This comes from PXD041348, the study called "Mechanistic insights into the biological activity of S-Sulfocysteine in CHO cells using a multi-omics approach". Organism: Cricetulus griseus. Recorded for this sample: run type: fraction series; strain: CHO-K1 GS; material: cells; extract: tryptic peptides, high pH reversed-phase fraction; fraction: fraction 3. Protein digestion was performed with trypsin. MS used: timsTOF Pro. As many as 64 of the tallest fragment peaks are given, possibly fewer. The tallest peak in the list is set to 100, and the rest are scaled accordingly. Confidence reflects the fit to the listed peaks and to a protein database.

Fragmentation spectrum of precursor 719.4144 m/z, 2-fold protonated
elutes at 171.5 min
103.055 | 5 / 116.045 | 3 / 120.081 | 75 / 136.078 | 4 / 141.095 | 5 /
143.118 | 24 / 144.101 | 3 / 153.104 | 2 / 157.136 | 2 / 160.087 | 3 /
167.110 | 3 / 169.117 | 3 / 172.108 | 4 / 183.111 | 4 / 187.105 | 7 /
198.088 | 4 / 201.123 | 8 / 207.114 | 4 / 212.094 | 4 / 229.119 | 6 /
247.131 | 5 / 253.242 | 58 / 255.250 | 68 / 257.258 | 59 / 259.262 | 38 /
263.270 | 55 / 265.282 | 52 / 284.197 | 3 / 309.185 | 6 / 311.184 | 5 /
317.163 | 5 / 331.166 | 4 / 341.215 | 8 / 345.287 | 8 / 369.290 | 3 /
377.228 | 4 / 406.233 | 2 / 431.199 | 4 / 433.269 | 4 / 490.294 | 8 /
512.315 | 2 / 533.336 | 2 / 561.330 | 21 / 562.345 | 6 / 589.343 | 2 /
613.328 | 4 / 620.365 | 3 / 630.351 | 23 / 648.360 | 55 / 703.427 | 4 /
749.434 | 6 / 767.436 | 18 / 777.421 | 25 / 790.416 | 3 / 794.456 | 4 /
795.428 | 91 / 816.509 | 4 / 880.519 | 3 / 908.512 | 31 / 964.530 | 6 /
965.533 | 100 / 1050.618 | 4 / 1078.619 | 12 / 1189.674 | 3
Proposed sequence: (tmtpro)-QGASFIGILDI (70%); (tmtpro)-QGASFLGILDI (25%)
I/L variants: identical fragment masses.
Annotation (best match):
- 120.08: F immonium
- 229.12: y2-H2O
- 247.13: y2
- 284.20: int. IGI
- 433.27: b1
- 490.29: b2
- 533.34: a3
- 561.33: b3
- 620.37: a4
- 630.35: b4-H2O
- 648.36: b4
- 767.44: a5
- 777.42: b5-H2O
- 795.43: b5
- 880.52: a6
- 908.51: b6
- 965.53: b7
- 1050.62: a8
- 1078.62: b8